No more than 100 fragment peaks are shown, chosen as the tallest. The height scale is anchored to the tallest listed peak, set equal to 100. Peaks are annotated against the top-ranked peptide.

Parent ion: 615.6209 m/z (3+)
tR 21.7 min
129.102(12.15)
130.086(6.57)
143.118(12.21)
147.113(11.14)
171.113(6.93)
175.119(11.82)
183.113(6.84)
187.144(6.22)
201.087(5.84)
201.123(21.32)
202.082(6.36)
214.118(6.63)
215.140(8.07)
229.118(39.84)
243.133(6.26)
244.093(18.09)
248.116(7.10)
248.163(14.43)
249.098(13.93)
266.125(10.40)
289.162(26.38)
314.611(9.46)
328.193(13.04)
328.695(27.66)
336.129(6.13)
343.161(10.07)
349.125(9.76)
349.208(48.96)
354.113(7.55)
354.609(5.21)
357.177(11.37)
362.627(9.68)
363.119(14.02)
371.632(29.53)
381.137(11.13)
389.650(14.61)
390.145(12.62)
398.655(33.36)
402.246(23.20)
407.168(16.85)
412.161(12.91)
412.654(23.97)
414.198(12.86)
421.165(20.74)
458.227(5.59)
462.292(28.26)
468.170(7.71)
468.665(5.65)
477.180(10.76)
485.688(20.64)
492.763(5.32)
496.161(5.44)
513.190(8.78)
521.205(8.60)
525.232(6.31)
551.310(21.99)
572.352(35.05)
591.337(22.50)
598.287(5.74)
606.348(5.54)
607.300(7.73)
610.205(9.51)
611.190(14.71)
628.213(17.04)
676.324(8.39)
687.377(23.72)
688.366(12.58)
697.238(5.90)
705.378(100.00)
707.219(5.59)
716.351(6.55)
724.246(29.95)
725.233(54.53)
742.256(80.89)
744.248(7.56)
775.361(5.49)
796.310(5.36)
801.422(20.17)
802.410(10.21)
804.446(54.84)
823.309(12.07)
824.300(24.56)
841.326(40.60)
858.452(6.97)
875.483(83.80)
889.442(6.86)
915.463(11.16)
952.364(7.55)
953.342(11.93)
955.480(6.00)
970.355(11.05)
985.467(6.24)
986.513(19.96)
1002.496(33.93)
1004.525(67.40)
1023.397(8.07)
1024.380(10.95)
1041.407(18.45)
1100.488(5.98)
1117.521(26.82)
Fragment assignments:
mz,ion
147.11,y1 +K
248.16,y2 +T
349.21,y3 +T
462.29,y4 +I
591.34,y5 +E
705.38,y6 +N
804.45,y7 +V
875.48,y8 +A
1004.53,y9 +E
266.13,b2 +QH
513.19,b4 +SC[Carbamidomethyl]
628.21,b5 +D
314.61,b5^2
742.26,b6 +N
371.63,b6^2
841.33,b7 +V
421.17,b7^2
485.69,b8^2 +E
1041.41,b9 +A
521.21,b9^2
129.10,y1-H2O
130.09,y1-NH3
858.45,y8-NH3
986.51,y9-H2O
248.12,b2-H2O
249.10,b2-NH3
336.13,b3-NH3
496.16,b4-NH3
610.21,b5-H2O
611.19,b5-NH3
724.25,b6-H2O
725.23,b6-NH3
362.63,b6-H2O^2
363.12,b6-NH3^2
823.31,b7-H2O
824.30,b7-NH3
412.16,b7-H2O^2
412.65,b7-NH3^2
952.36,b8-H2O
953.34,b8-NH3
1023.40,b9-H2O
1024.38,b9-NH3
143.12,int AV-CO
171.11,int AV
187.14,int IT-CO
201.09,int EA
201.12,int VE-CO
214.12,int NV
215.14,int IT
229.12,int VE
243.13,int EI
244.09,int NE
343.16,int NVE
357.18,int NEI
414.20,int NVEA
458.23,int NEIT
Potential peptides:
  QHSC[Carbamidomethyl]DNVEAVNEITTK (99%)
Calculated mass: 1843.8370 Da; Organism: Psylliodes chrysocephalus; Precursor neutral mass: 1843.841 Da; Order taken from the database: Q1-H2, S3-C4

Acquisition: Organism of origin: Psylliodes chrysocephalus. Sample details: material: whole body, adult females (pool of 4). Protein cleavage by trypsin. Measured on Q Exactive (HCD).